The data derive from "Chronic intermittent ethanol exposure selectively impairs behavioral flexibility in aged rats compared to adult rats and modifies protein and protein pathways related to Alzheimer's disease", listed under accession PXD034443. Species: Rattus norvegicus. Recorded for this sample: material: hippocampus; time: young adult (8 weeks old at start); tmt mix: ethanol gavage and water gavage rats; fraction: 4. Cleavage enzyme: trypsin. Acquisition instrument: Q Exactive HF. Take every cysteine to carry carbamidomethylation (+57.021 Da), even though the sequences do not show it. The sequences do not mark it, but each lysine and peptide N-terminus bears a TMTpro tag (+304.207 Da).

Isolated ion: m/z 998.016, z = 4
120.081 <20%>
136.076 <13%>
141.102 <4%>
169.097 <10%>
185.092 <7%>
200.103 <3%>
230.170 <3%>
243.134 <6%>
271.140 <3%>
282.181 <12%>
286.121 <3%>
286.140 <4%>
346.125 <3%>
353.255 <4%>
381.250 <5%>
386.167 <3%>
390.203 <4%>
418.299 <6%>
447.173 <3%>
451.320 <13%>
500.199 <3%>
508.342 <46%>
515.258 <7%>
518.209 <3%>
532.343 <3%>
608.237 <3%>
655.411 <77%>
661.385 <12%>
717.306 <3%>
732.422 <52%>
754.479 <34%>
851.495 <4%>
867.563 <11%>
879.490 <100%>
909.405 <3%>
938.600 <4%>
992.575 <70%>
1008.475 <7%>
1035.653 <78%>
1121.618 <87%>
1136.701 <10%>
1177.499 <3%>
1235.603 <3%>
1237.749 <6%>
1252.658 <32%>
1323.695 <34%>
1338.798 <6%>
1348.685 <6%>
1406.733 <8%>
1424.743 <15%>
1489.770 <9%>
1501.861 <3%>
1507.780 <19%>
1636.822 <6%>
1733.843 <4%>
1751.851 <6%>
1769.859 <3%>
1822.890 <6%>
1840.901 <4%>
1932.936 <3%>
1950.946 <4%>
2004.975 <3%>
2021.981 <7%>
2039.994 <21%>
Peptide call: INEAFIEMATTEDAQAAVDYYTTTPALVFGK (prob. 0.99)
Molecular formula: C168[13C]14H280N36[15N]4O57S; Monoisotopic mass: 3988.0313 Da; Bond coverage: 24 of 30; Neutral mass: 3988.035 Da
Annotation:
y1	451.320
y2	508.342
y3	655.411
y4	754.479
y5	867.563
y6	938.600
y7	1035.653
y8	1136.701
y9	1237.749
y10	1338.798
y11	1501.861
b1	418.299
b2	532.343
b3	661.385
b4	732.422
b5	879.490
b6	992.575
b7	1121.618
b8	1252.658
b9	1323.695
b10	1424.743
b13	1769.859
b14	1840.901
b16	2039.994
b10-H2O	1406.733
b11-H2O	1507.780
b12-H2O	1636.822
b13-H2O	1751.851
b14-H2O	1822.890
b15-H2O	1950.946
b16-H2O	2021.981
a5	851.495
internal PA-CO	141.102
internal PA	169.097
internal AQ	200.103
internal IE	243.134
internal AQA	271.140
internal PAL	282.181
internal AVD	286.140
internal TED	346.125
internal PALV	381.250
internal DAQA	386.167
internal FIE	390.203
internal TTED	447.173
Imm-F	120.081
Imm-Y	136.076